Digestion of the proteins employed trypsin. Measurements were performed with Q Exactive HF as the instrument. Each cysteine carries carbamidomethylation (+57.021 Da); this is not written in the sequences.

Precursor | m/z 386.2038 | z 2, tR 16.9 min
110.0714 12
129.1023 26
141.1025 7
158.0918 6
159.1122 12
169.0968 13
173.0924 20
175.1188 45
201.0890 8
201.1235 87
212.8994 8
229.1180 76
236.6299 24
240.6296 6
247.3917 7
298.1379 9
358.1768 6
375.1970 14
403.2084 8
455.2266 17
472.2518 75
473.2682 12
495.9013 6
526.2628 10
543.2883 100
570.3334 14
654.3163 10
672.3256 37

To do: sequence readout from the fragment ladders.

Precursor: m/z 386.2038; charge: 2+; neutral mass: 770.393 Da.

y fragments, read from the C-terminus, starting with one water and one proton (19.018):
y1 175.1188: +156.1010 = R
y3 375.1970: +200.0782 = a mass that would fit A + E
y4 472.2518: +97.0548 = P
y5 543.2883: +71.0365 = A
y6 672.3256: +129.0373 = E
Difference between MH+ and the last y ion: 99.07 = V

Combined: VEAP(200.0782 Da)R. These steps give only the mass of each gap.

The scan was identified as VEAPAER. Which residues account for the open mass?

Gap 200.0782 -> AE (200.080)
Peptide mass: 770.392 Da (calculated).

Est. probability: 99%
Peak annotations:
  141.1025 internal AP-CO
  158.0918 y1-NH3
  169.0968 internal AP
  175.1188 y1
  201.1235 a2
  229.1180 b2
  236.6299 y4 2+
  298.1379 internal EAP
  358.1768 y3-NH3
  375.1970 y3
  455.2266 y4-NH3
  472.2518 y4
  526.2628 y5-NH3
  543.2883 y5
  654.3163 y6-H2O
  672.3256 y6